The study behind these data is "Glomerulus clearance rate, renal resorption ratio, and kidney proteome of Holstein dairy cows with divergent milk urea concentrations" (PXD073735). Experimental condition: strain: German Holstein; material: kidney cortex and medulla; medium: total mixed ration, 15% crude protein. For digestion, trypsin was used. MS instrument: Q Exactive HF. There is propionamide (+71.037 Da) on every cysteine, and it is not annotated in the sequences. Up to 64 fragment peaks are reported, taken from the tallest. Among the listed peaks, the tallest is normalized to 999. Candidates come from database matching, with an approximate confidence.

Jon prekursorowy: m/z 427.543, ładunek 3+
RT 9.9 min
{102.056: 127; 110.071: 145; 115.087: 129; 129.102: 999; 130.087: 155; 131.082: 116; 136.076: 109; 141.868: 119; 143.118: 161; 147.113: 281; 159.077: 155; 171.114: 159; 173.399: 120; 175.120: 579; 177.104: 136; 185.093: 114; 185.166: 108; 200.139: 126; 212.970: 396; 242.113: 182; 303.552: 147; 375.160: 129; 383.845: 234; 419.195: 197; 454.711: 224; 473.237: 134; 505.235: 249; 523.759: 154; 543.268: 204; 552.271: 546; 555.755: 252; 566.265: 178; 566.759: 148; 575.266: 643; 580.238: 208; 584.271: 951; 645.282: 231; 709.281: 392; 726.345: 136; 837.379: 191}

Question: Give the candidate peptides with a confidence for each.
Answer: LGTTAKEEM(ox)ER 99%

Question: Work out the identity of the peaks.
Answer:
584.271 y10^2
575.266 y10-H2O^2
175.120 y1
552.271 y10-CH4SO^2
709.281 y5
555.755 y9^2
505.235 y8^2
645.282 y5-CH4SO
454.711 y7^2
580.238 y4
419.195 y6^2
837.379 y6
143.118 a2
171.114 b2
159.077 internal GT
523.759 y9-CH4SO^2
473.237 y8-CH4SO^2
102.056 Imm-E
200.139 internal AK
131.082 internal GT-CO

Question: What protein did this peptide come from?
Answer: Succinate dehydrogenase cytochrome b560 subunit, mitochondrial (SDHC, P35720), residues 30 to 40 (other genes whose proteins hold it: 1).